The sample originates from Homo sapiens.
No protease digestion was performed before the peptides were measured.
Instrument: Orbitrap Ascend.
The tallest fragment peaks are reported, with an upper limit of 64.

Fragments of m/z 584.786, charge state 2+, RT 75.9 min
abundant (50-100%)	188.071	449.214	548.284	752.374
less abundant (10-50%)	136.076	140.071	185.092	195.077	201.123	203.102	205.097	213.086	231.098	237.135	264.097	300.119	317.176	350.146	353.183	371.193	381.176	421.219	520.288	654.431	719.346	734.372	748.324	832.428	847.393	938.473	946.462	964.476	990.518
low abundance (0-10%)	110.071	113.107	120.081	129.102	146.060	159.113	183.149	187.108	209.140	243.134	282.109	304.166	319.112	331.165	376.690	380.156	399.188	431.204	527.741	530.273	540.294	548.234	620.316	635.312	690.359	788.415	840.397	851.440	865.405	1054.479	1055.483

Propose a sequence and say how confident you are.
ETSVPDHVVW (99%)

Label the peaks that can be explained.
y_1 205.097
y_2 304.166
y_4 540.294
y_6 752.374
y_6++ 376.690
y_7 851.440
y_8 938.473
b_2 231.098
b_8 865.405
b_9 964.476
b_2-H2O 213.086
b_3-H2O 300.119
b_4-H2O 399.188
b_7-H2O 748.324
b_8-H2O 847.393
b_9-H2O 946.462
a_2 203.102
internal PDH 350.146
internal VPDH 449.214
internal PDHVV 548.284
imm. H 110.071

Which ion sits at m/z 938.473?
You are looking at y_8 at m/z 938.473, which corresponds to the last 8 residues (SVPDHVVW), charge 1+.

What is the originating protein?
Interferon-induced transmembrane protein 2 (IFITM2, Q01629), residues 50 to 59; it is shared, with other genes numbering 2.

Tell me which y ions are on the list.
y1, y2, y4, y6, y7 and y8.

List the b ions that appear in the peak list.
b2, b8 and b9.